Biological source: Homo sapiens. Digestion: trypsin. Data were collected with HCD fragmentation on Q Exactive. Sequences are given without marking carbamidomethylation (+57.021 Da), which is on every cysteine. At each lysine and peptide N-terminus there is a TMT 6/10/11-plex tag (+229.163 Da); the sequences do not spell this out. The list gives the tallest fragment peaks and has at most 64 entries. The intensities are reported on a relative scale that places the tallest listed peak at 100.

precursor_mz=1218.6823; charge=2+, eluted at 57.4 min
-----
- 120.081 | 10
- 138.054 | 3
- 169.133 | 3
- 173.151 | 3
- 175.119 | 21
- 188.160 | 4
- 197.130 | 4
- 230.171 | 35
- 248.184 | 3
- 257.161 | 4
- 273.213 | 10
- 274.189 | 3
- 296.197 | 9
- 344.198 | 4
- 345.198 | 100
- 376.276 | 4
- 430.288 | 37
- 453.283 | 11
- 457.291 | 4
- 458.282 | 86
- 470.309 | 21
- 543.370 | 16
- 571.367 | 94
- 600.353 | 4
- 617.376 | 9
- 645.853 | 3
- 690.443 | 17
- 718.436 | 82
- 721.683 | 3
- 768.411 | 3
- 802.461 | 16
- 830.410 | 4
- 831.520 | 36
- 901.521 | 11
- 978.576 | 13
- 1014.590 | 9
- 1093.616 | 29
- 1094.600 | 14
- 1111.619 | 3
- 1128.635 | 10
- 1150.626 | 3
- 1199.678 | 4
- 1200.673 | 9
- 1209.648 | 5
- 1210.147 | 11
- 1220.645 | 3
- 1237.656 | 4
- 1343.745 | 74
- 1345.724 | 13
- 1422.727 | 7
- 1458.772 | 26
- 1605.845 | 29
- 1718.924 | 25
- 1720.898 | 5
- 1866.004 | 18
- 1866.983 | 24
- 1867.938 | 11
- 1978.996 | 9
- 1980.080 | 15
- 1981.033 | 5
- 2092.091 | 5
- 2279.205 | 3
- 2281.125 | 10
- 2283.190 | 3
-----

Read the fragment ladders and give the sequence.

The 2+ precursor at m/z 1218.6823 corresponds to a neutral mass of 2435.350 Da.

y series, reading in from the C-terminus, initial value water plus a proton (19.018):
y1 175.119: +156.101 = R
y2 274.189: +99.070 = V
y4 470.309: +196.120 = a gap that could be P + V
y5 617.376: +147.067 = F
y7 802.461: +185.085 = a gap that could be A + N, or G + Q
y8 901.521: +99.060 = V
y9 1014.590: +113.069 = L/I
y10 1128.635: +114.045 = N
y11 1199.678: +71.043 = A
y13 1343.745: +144.067 = a gap that could be G + S
y14 1458.772: +115.027 = D
y15 1605.845: +147.073 = F
y16 1718.924: +113.079 = L/I
y17 1866.004: +147.080 = F
The last y ion falls 570.35 short of MH+, which corresponds to a gap (residues unknown)

b series, N-terminal end first, starting from the mass of a proton (1.007):
b1 345.198: +344.191 = D with the terminal +229.16
b2 458.282: +113.084 = L/I
b3 571.367: +113.085 = L/I
b4 718.436: +147.069 = F
b5 831.520: +113.084 = L/I
b6 978.576: +147.056 = F
b7 1093.616: +115.040 = D
b8 1150.626: +57.010 = G
b9 1237.656: +87.030 = S
b11 1422.727: +185.071 = a gap that could be A + N, or G + Q

From these steps alone: DLLFLFDGSANLV(185.085 Da)F(196.120 Da)VR. L stands for leucine or isoleucine, which have the same mass.

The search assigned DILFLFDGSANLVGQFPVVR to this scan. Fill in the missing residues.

GQ weighs 185.080, for the gap of 185.085.
PV weighs 196.121, for the gap of 196.120.
The whole peptide comes to 2435.342 Da, against 2435.350 measured.

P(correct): 0.99
Assignments: 175.12 (y1) | 274.19 (y2) | 470.31 (y4) | 617.38 (y5) | 802.46 (y7) | 901.52 (y8) | 1014.59 (y9) | 1128.64 (y10) | 1199.68 (y11) | 600.35 (y11++) | 1343.75 (y13) | 1458.77 (y14) | 1605.85 (y15) | 1718.92 (y16) | 1866.00 (y17) | 345.20 (b1) | 458.28 (b2) | 571.37 (b3) | 718.44 (b4) | 831.52 (b5) | 978.58 (b6) | 1093.62 (b7) | 1150.63 (b8) | 1237.66 (b9) | 1422.73 (b11) | 257.16 (y2-NH3) | 453.28 (y4-NH3) | 1111.62 (y10-NH3) | 430.29 (a2) | 543.37 (a3) | 690.44 (a4) | 1210.15 (prec-NH3++) | 169.13 (int PV-CO) | 197.13 (int PV) | 296.20 (int PVV) | 344.20 (int FPV) | 120.08 (Imm-F) | 230.17 (cleaved tag)